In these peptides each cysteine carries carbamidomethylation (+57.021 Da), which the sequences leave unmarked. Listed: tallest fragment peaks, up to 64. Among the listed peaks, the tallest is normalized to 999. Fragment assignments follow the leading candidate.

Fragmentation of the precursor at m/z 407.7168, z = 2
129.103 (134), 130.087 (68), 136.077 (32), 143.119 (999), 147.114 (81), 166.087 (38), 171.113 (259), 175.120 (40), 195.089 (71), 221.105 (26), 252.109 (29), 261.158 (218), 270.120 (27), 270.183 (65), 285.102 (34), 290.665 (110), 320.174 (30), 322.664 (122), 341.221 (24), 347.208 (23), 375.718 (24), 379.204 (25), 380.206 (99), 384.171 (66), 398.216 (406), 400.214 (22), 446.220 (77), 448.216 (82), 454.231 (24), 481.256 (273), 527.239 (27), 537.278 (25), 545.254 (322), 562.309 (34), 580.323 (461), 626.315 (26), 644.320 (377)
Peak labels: 147.114 = y1, 261.158 = y3, 398.216 = y4, 545.254 = y5, 644.320 = y6, 322.664 = y6++, 379.204 = y7++, 171.113 = b2, 270.183 = b3, 129.103 = y1-H2O, 130.087 = y1-NH3, 380.206 = y4-H2O, 481.256 = y5-CH4SO, 580.323 = y6-CH4SO, 290.665 = y6-CH4SO++, 347.208 = y7-CH4SO++, 143.119 = a2, 375.718 = precursor-CH4SO++, 195.089 = int(HG), 252.109 = int(HGG), 285.102 = int(M[Oxidation]H), 384.171 = int(VM[Oxidation]H)
Best match: GLVM[Oxidation]HGGK
Assignment confidence: almost certain
PTMs: oxidation on M4
Formula: C34H59N11O10S
Precursor error: +2.9 ppm
Bonds covered: 6 of 7
Neutral mass: 813.419 Da
Residues the ladder does not order: none

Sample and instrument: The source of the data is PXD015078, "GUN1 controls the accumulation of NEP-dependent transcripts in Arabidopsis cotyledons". Sample: Arabidopsis thaliana. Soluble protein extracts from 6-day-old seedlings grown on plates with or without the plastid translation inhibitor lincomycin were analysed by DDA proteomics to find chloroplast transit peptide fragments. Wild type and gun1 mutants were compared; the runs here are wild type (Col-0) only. Digestion of the proteins employed trypsin. The experiment used Q Exactive as its mass spectrometer.